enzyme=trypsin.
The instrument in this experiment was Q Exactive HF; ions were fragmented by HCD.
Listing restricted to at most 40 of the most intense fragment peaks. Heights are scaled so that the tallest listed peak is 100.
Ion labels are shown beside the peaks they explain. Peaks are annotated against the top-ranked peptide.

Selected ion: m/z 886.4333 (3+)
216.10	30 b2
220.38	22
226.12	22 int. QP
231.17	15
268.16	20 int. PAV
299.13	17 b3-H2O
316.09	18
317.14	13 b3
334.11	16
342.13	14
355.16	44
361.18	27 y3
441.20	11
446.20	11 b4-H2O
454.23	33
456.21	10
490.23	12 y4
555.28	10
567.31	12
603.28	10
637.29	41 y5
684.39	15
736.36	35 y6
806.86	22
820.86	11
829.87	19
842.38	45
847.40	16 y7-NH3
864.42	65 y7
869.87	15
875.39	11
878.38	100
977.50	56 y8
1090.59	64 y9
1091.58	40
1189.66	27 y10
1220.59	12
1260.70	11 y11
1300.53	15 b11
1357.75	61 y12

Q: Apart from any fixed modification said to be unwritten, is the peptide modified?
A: No, none to report.

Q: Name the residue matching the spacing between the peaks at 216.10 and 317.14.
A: Here the gap is 101.04, a match for threonine (T) with its residue mass of 101.05.

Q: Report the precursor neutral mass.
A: M = (m/z − 1.00728) × 3 = 2656.278 Da.

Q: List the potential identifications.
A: SQTFSTYQDNQPAVLIQVFEGER [high]

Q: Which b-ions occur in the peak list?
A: b2, b3 and b11.

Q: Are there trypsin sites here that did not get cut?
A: No.

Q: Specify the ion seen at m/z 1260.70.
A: m/z 1260.70 is labelled y11, which refers to the last 11 residues (AVLIQVFEGER), charge 1+.